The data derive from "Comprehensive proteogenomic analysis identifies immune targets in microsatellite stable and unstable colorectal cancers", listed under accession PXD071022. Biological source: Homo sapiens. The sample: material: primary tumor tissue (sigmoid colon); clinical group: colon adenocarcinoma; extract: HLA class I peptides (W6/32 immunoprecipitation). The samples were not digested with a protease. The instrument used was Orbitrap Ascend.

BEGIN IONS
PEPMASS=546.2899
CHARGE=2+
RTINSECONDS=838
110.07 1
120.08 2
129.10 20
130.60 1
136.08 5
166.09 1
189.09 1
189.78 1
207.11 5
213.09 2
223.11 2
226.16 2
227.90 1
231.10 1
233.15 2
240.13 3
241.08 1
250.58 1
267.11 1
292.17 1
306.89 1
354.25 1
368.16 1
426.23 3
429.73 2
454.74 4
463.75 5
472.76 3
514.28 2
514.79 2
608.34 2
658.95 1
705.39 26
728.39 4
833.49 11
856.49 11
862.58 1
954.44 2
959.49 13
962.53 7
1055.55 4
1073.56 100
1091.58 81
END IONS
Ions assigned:
* 1091.58 = p
* 705.39 = y6
* 833.49 = y7
* 962.53 = y8
* 463.75 = b8++
* 454.74 = b8-H2O++
* 426.23 = b7-H2O++
* 472.76 = y8-H2O++
* 120.08 = Imm-F
* 223.11 = y2
* 608.34 = y5
* 231.10 = a2
* 241.08 = b2-H2O
* 166.09 = y1
Rank 1: EEKPKKEGF [99%]
Mods: none
Formula: C49H78N12O16
Calculated monoisotopic mass: 1090.5659 Da
Share of listed intensity explained: 43%
Bonds covered: 6 of 8
Protein: Protein PRRC2C (PRRC2C, Q9Y520)
Species: Homo sapiens